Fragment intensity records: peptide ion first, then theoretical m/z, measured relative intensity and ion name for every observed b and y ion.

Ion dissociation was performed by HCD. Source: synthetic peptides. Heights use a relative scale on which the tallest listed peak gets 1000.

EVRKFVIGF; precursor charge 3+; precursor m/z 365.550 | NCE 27
166.086  1000 y1;
223.108  372 y2;
330.695  39 b5²⁺;
355.715  25 y6²⁺;
380.229  52 b6²⁺;
433.766  47 y7²⁺;
465.282  42 b8²⁺;
513.314  49 b4;
660.383  68 b5;
759.451  91 b6

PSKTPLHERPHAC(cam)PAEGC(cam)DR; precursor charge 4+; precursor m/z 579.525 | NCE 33
157.097  149 b3²⁺;
175.119  251 y1;
185.092  99 b2;
402.669  664 y7²⁺;
414.235  118 b4;
427.567  140 b11³⁺;
482.684  89 y8²⁺;
504.589  715 b13³⁺;
507.198  461 y4;
536.940  86 b14³⁺;
560.619  171 b15³⁺;
634.621  327 y16³⁺;
636.241  624 y5;
640.847  78 b11²⁺;
668.304  587 y17³⁺;
676.365  323 b12²⁺;
707.278  227 y6;
711.002  152 y18³⁺;
713.309  177 y12²⁺;
740.013  723 y19³⁺;
756.380  384 b13²⁺;
777.830  142 y13²⁺;
804.331  1000 y7;
846.360  207 y14²⁺;
951.428  383 y16²⁺

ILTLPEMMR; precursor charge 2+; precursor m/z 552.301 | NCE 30
175.119  63 y1;
227.175  288 b2;
328.223  197 b3;
332.151  111 y5²⁺;
437.200  19 y3;
663.295  1000 y5;
776.379  197 y6;
877.427  867 y7;
990.511  122 y8

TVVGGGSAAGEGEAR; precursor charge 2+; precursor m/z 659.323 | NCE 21
175.119  25 y1;
201.123  348 b2;
246.156  28 y2;
300.192  158 b3;
357.213  67 b4;
414.235  29 b5;
432.220  48 y4;
471.256  25 b6;
509.731  70 y12²⁺;
558.288  36 b7;
559.265  1000 y13²⁺;
561.263  38 y5;
618.284  165 y6;
629.325  54 b8;
689.321  140 y7;
700.362  73 b9;
760.358  82 y8;
847.390  71 y9;
886.427  48 b11;
904.412  73 y10;
961.433  94 y11;
1018.455  365 y12;
1117.523  211 y13

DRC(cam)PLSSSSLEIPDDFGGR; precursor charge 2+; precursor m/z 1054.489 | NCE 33
175.119  90 y1;
272.135  90 b2;
432.166  77 b3;
436.230  866 y4;
551.257  608 y5;
552.261  82 b10²⁺;
763.337  287 y7;
876.421  302 y8;
996.976  1000 y18²⁺;
1005.464  57 y9;
1232.558  307 b11;
1345.642  179 b12;
1557.721  92 b14;
1672.748  215 b15

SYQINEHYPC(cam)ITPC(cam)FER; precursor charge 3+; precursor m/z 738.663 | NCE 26
175.119  48 y1;
251.103  264 b2;
354.660  257 y5²⁺;
379.161  260 b3;
405.184  121 y6²⁺;
492.245  49 b4;
590.268  163 y9²⁺;
646.772  60 b10²⁺;
671.800  37 y10²⁺;
708.313  1000 y5;
740.329  193 y11²⁺;
753.838  31 b12²⁺;
804.850  53 y12²⁺;
809.361  436 y6;
861.872  365 y13²⁺;
872.390  62 b7;
918.414  521 y14²⁺;
922.445  167 y7;
982.443  483 y15²⁺;
1035.453  99 b8;
1082.476  54 y8;
1179.529  502 y9;
1292.536  93 b10;
1342.592  90 y10;
1479.651  33 y11

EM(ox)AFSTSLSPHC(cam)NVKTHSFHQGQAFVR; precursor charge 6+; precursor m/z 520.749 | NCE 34
175.119  1000 y1;
274.187  269 y2;
277.085  266 b2;
348.122  248 b3;
403.219  89 y7²⁺;
421.256  373 y3;
438.555  66 y11³⁺;
471.749  242 y8²⁺;
492.293  406 y4;
514.936  164 y13³⁺;
588.799  252 y10²⁺;
620.352  178 y5;
639.316  262 y16³⁺;
657.329  317 y11²⁺;
677.373  659 y6;
685.003  636 y17³⁺;
707.852  194 y12²⁺;
717.354  465 y18³⁺;
746.364  177 y19³⁺;
805.432  280 y7;
942.490  119 y8;
958.471  181 y16²⁺

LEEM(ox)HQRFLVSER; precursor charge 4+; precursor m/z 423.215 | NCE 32
175.119  441 y1;
243.134  345 b2;
304.162  78 y2;
391.194  641 y3;
440.228  49 y10³⁺;
453.761  346 y7²⁺;
470.719  83 b7²⁺;
490.262  522 y4;
517.791  1000 y8²⁺;
526.256  122 y12³⁺;
544.253  108 b8²⁺;
586.320  686 y9²⁺;
659.838  136 y10²⁺;
750.414  147 y6